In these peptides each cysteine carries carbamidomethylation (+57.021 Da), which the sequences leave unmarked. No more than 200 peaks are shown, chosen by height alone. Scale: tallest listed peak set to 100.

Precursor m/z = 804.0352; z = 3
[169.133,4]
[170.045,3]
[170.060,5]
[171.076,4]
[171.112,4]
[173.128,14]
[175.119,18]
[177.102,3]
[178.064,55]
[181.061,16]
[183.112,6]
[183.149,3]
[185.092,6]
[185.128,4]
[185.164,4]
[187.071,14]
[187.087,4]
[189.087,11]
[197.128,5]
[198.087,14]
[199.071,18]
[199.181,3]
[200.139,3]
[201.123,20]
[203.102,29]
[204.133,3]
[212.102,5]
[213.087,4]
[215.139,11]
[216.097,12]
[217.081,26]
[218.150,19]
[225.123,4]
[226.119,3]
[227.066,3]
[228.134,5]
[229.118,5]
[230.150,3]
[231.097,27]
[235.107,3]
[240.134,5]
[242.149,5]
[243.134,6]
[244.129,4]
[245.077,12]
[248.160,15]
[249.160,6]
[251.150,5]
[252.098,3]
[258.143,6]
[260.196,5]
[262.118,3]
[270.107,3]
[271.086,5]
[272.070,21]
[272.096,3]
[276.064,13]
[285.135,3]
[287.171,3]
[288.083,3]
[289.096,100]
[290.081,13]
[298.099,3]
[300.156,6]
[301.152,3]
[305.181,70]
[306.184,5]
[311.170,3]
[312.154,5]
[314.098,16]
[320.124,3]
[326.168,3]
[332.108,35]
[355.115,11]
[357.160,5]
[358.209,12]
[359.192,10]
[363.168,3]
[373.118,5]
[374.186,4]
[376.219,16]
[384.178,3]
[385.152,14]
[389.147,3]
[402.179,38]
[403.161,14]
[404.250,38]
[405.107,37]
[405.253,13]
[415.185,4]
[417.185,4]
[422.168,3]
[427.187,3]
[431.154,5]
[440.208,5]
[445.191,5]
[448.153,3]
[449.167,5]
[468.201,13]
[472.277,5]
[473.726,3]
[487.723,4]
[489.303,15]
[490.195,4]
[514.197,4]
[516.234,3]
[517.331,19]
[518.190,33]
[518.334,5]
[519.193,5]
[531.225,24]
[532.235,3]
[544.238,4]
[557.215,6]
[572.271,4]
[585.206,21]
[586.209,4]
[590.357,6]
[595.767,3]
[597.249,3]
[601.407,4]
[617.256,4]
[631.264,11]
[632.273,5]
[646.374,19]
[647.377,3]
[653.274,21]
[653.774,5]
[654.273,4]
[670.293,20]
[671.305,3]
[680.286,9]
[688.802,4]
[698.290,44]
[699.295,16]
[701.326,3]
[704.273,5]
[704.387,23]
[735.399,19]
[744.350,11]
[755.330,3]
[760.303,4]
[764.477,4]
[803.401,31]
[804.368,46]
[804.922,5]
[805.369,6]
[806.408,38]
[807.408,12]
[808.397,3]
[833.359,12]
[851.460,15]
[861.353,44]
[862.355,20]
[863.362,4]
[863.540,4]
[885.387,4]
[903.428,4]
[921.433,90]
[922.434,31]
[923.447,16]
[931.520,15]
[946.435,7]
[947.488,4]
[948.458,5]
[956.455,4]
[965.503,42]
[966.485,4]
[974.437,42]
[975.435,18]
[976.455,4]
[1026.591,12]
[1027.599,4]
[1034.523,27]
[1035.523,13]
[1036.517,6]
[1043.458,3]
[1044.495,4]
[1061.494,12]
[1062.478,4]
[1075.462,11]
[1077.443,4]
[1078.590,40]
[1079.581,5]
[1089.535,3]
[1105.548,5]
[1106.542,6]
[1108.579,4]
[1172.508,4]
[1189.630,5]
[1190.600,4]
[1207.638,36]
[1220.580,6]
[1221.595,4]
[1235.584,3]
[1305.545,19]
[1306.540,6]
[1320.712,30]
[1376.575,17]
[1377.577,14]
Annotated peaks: 218.150 (y2 +AK) | 305.181 (y3 +S) | 404.250 (y4 +V) | 517.331 (y5 +I) | 646.374 (y6 +E) | 806.408 (y7 +C) | 921.433 (y8 +D) | 1034.523 (y9 +L) | 1105.548 (y10 +A) | 1220.580 (y11 +D) | 231.097 (b2 +TE) | 448.153 (b4 +GC) | 585.206 (b5 +H) | 698.290 (b6 +I) | 861.353 (b7 +Y) | 974.437 (b8 +L) | 487.723 (b8^2+) | 595.767 (b10^2+ +SE) | 1305.545 (b11 +D) | 653.274 (b11^2+) | 1376.575 (b12 +A) | 200.139 (y2-H2O) | 201.123 (y2-NH3) | 287.171 (y3-H2O) | 903.428 (y8-H2O) | 213.087 (b2-H2O) | 270.107 (b3-H2O) | 680.286 (b6-H2O) | 1043.458 (b9-H2O) | 1172.508 (b10-H2O) | 203.102 (a2) | 557.215 (a5) | 670.293 (a6) | 833.359 (a7) | 240.134 (internal-VSA-H2O) | 258.143 (internal-VSA) | 300.156 (internal-DAL) | 314.098 (internal-SED-H2O) | 332.108 (internal-SED) | 355.115 (internal-GCH) | 385.152 (internal-CEI-H2O) | 389.147 (internal-LDC) | 403.161 (internal-CEI) | 405.107 (internal-DCE) | 445.191 (internal-LSED) | 468.201 (internal-GCHI) | 518.190 (internal-LDCE) | 306.184 (y3 isotope) | 405.253 (y4 isotope) | 518.334 (y5 isotope) | 519.193 (internal-LDCE isotope) | 586.209 (b5 isotope) | 647.377 (y6 isotope) | 653.774 (b11^2+ isotope) | 654.273 (b11^2+ 2nd isotope) | 699.295 (b6 isotope) | 807.408 (y7 isotope) | 862.355 (b7 isotope) | 863.362 (b7 2nd isotope) | 922.434 (y8 isotope) | 975.435 (b8 isotope) | 1035.523 (y9 isotope) | 1036.517 (y9 2nd isotope) | 1106.542 (y10 isotope) | 1306.540 (b11 isotope) | 1377.577 (b12 isotope)
Peptide call: TEGCHIYLSEDALDCEIVSAK
Reliability: 0.99
Runners-up: none found
Mass error: +0.4 ppm | Bond coverage: 16 of 20 | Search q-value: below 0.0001 | Source protein: Adenylyl cyclase-associated protein 2 (CAP2, P40123) | Residues: 416-436 | Observed mass: 2409.084 Da | Order not shown by the fragments: T1-E2, G3-C4, S9-E10, A20-K21

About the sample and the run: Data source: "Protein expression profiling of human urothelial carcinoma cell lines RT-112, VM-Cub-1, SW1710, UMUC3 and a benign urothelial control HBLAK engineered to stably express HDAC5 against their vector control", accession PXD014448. Species of origin: Homo sapiens. Enzyme used for proteolysis: trypsin. Spectra were recorded on Q Exactive using HCD fragmentation.